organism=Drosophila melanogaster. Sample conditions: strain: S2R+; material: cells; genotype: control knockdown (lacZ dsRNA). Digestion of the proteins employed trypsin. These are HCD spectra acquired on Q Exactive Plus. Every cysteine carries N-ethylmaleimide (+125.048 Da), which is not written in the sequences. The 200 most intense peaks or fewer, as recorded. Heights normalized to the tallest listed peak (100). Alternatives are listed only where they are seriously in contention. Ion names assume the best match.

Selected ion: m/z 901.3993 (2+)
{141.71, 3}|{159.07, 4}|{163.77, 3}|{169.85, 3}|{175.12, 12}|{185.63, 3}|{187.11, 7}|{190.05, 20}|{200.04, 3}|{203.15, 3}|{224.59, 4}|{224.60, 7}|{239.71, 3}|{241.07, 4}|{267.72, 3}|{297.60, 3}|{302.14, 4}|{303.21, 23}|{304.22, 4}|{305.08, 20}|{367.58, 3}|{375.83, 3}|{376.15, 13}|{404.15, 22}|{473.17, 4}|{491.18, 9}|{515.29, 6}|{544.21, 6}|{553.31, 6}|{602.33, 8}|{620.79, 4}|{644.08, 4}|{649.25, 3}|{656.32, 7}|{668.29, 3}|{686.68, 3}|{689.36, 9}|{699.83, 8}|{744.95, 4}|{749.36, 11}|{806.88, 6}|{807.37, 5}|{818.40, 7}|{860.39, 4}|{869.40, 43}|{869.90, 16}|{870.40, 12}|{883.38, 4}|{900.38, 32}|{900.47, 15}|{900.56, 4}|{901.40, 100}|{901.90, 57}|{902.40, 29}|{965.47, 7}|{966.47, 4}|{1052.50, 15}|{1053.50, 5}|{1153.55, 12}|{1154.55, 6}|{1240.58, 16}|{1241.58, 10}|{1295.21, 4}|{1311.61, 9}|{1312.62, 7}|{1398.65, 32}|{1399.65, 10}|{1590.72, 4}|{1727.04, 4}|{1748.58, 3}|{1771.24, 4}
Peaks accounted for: 175.12: y1 | 303.21: y2 | 515.29: y4 | 602.33: y5 | 689.36: y6 | 818.40: y7 | 965.47: y8 | 1052.50: y9 | 1153.55: y10 | 1240.58: y11 | 620.79: y11 2+ | 1311.61: y12 | 656.32: y12 2+ | 1398.65: y13 | 699.83: y13 2+ | 749.36: y14 2+ | 806.88: y15 2+ | 190.05: b1 | 305.08: b2 | 404.15: b3 | 491.18: b4 | 649.25: b6 | 473.17: b4-H2O | 544.21: b5-H2O | 376.15: a3 | 869.40: parent-CH4SO 2+ | 901.40: parent 2+ | 187.11: internal-VS | 302.14: internal-DVS | 304.22: y2 13C | 807.37: y15 2+ 13C | 869.90: parent-CH4SO 2+ 13C | 870.40: parent-CH4SO 2+ 13C2 | 901.90: parent 2+ 13C | 902.40: parent 2+ 13C2 | 966.47: y8 13C | 1053.50: y9 13C | 1154.55: y10 13C | 1241.58: y11 13C | 1312.62: y12 13C | 1399.65: y13 13C
Proposed sequence: (+42.01)-M(+15.99)DVSASTSFESSPDKR
How sure: firm
Next best: none
Mods: acetylation on the N-terminus and oxidation on M1
Calculated monoisotopic mass: 1800.7836 Da
Precursor mass error: +0.2 ppm
Share of listed intensity explained: 81%
Precursor neutral mass: 1800.784 Da
Residues the ladder does not order: P13-D14